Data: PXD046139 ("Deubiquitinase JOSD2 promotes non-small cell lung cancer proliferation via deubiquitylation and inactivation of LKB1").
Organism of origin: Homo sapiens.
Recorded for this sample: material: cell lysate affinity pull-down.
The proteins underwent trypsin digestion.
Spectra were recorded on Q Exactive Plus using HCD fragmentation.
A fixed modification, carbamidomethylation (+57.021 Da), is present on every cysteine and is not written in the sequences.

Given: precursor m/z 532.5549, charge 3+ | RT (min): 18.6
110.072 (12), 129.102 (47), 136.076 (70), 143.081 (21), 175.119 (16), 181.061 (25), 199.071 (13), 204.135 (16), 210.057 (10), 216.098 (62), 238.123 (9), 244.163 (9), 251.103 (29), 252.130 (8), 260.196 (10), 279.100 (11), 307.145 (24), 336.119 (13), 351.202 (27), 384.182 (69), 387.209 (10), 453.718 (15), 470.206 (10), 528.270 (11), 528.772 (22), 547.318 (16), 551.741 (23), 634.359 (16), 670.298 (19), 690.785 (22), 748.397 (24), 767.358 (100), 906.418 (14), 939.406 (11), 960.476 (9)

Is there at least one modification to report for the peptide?
Modifications to report: none.

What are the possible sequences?
SQYDYGDPGHWDR
Confidence in the match: 0.99

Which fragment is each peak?
175.119 = y1, 307.145 = y4²⁺, 767.358 = y6, 384.182 = y6²⁺, 939.406 = y8, 470.206 = y8²⁺, 551.741 = y9²⁺, 690.785 = y11²⁺, 216.098 = b2, 199.071 = b2-NH3, 336.119 = int(DYG), 110.072 = imm(H), 136.076 = imm(Y)

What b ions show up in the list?
b2.